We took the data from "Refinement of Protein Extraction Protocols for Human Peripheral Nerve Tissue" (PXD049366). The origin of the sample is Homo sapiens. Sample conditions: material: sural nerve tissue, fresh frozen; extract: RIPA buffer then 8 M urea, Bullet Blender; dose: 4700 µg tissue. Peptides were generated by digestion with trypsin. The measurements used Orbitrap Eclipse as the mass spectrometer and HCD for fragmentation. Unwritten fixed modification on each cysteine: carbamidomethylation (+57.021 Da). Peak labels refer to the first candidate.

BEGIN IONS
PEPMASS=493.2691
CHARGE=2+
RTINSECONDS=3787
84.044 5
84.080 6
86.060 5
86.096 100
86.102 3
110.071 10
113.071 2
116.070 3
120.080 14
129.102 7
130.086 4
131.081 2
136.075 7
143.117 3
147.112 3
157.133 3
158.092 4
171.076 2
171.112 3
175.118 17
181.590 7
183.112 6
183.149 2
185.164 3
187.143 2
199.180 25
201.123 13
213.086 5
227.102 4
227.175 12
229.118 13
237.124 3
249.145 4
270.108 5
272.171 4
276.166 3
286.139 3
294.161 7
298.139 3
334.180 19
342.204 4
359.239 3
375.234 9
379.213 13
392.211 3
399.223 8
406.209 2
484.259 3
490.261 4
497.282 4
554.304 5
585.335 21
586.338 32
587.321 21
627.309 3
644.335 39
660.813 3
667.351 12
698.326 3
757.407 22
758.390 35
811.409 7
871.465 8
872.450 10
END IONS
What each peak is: 175.118 (y1), 276.166 (y2), 375.234 (y3), 490.261 (y4), 587.321 (y5), 294.161 (y5^2), 644.335 (y6), 379.213 (y7^2), 872.450 (y8), 229.118 (b2), 342.204 (b3), 399.223 (b4), 811.409 (b8), 158.092 (y1-17), 237.124 (y4-17^2), 627.309 (y6-17), 201.123 (a2), 484.259 (parent-18^2), 143.117 (int IG-28), 171.112 (int IG), 213.086 (int PD), 270.108 (int GPD), 286.139 (int DIG), 86.096 (immonium L/I)
Potential peptides:
1. LDIGPDVTR - 99%
PTMs: none; Molecular formula: C42H72N12O15; Calculated monoisotopic mass: 984.5240 Da; Precursor mass error: -0.4 ppm; Matched intensity: 48%; Bond coverage: 8 of 8; Protein: Matrilin-2 (MATN2, O00339); Position in protein: 87-95; Residues whose order the peaks leave open: none